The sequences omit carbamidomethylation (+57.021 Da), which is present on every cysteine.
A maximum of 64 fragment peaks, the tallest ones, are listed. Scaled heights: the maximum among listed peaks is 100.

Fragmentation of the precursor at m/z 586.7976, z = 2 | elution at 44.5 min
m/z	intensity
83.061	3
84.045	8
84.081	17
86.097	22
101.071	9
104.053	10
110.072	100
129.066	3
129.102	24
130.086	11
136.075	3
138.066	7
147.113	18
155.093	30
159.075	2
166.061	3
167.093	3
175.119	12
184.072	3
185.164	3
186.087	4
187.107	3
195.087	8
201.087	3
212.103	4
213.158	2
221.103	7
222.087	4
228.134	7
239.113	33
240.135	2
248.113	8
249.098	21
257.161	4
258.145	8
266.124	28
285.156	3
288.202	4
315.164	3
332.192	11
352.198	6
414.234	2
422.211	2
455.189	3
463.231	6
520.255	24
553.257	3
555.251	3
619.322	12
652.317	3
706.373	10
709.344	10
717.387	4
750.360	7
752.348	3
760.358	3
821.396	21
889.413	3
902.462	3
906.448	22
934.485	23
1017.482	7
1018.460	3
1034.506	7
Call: THIDTSTELR
Certainty: 99%
Not ruled out: none close
Elemental formula: C48H81N15O19 | Calculated monoisotopic mass: 1171.5833 Da | Error: -2.3 ppm | Backbone bonds with an ion: 5 of 9 | Protein match: Liprin-alpha-2 (Ppfia2, Q8BSS9) | Location: 547-556 | Protein's organism: Mus musculus | Measured neutral mass: 1171.581 Da | Order not shown by the fragments: T1-H2, T5-E8
Peaks accounted for:
ion	m/z
y1 +R	175.119
y2 +L	288.202
y6	706.373
y7 +D	821.396
y8 +I	934.485
b2 +TH	239.113
b3 +I	352.198
b2-H2O	221.103
Imm-E-H2O	84.045
Imm-L/I	86.097
Imm-H	110.072

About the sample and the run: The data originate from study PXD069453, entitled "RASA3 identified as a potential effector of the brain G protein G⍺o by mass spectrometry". Species sampled: Mus musculus. Experimental condition: material: whole brain lysate immunoprecipitate; treatment: control IgG IP; extract: gel plug in-gel tryptic digest. Enzyme: trypsin. Acquisition was done on Q Exactive Plus.